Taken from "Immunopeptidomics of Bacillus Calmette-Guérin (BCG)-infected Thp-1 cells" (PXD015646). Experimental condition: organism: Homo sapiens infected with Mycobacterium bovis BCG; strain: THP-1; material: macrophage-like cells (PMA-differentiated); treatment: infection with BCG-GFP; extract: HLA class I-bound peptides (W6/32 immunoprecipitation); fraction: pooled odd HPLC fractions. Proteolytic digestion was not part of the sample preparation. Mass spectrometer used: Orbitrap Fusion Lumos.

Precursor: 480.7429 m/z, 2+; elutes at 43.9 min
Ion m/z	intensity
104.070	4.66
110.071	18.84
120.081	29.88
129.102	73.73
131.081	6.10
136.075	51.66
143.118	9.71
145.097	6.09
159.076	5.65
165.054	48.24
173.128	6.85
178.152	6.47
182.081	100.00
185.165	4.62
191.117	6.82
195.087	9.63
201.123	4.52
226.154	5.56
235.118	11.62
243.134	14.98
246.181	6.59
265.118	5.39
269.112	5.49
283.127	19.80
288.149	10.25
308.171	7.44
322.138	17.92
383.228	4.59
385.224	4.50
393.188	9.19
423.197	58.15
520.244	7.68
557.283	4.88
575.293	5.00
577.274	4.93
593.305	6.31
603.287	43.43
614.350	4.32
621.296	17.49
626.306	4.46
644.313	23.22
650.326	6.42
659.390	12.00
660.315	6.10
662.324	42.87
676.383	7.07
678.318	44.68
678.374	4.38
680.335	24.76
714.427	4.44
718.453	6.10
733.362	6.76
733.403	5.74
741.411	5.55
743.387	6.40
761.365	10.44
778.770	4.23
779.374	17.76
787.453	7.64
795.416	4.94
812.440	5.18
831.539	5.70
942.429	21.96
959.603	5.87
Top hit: HPSALSSVY
Confidence: very high
Runners-up: none close
Modified residues: none | Calculated mass: 959.4712 Da | Mass error: +0.0 ppm | Matched intensity: 29% | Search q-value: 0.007 | Source protein: Piezo-type mechanosensitive ion channel component 1 (PIEZO1, Q92508) | Residues: 215-223 | Precursor neutral mass: 959.471 Da | Order not shown by the fragments: H1-P2, S3-A4, L5-S6
Peak labels:
m/z 110.071: H immonium
m/z 136.075: Y immonium
m/z 182.081: y1
m/z 235.118: b2
m/z 288.149: b6-H2O++
m/z 393.188: b4
m/z 575.293: b6-H2O
m/z 593.305: b6
m/z 662.324: b7-H2O
m/z 680.335: b7